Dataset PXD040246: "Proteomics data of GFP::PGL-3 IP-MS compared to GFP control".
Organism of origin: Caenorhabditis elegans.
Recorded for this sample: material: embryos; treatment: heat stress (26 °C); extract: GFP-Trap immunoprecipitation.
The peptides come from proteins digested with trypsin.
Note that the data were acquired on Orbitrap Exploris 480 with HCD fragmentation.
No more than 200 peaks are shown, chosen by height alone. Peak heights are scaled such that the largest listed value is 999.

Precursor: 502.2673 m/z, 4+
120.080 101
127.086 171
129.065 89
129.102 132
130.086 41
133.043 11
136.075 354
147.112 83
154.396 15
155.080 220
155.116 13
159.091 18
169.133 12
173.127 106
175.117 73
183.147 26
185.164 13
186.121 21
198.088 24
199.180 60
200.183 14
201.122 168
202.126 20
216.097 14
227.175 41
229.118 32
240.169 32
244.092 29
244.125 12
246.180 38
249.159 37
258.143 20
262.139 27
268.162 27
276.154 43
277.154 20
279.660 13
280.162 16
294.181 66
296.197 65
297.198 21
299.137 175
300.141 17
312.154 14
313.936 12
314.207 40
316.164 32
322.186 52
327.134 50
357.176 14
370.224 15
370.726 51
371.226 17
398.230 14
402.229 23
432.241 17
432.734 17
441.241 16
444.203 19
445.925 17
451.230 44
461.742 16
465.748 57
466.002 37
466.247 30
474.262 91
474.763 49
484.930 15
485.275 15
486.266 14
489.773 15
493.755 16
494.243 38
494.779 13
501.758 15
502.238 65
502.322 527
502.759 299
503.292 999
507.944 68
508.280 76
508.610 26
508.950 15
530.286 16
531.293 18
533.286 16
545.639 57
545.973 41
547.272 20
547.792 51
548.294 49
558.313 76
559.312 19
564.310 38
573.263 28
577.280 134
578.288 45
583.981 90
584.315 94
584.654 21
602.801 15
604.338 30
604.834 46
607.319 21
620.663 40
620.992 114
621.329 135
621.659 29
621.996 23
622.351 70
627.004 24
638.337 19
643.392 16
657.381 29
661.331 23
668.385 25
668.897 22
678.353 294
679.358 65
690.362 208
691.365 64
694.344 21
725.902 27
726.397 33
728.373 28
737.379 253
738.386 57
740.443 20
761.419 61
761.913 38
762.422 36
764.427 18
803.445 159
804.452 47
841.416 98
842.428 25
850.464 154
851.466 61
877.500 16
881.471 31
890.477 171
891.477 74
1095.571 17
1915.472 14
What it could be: {"GAQDIADKINVSHVHFVR": "90%"}
Elemental formula: C88H140N28O26; Calculated mass: 2005.0494 Da; Precursor error: -4.6 ppm; Bonds covered: 12 of 17; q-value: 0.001; Source protein: Myosin motor domain-containing protein (hum-4, Q20456); Position in protein: 532-549; Taxon: Caenorhabditis elegans
Fragment ions:
120.080  Imm-F
129.065  b2
175.117  y1
279.660  y4^2
432.241  y7-H2O^2
432.734  y7-NH3^2
441.241  y7^2
445.925  y11^3
507.944  y13^3
508.280  y13^3 M+1
508.610  y13^3 M+2
545.639  y14^3
545.973  y14^3 M+1
547.792  y9^2
548.294  y9^2 M+1
558.313  y4
559.312  y4 M+1
583.981  y15^3
584.315  y15^3 M+1
584.654  y15^3 M+2
604.338  y10^2
657.381  y5
668.385  y11^2
725.902  y12^2
726.397  y12^2 M+1
761.419  y13^2
881.471  y7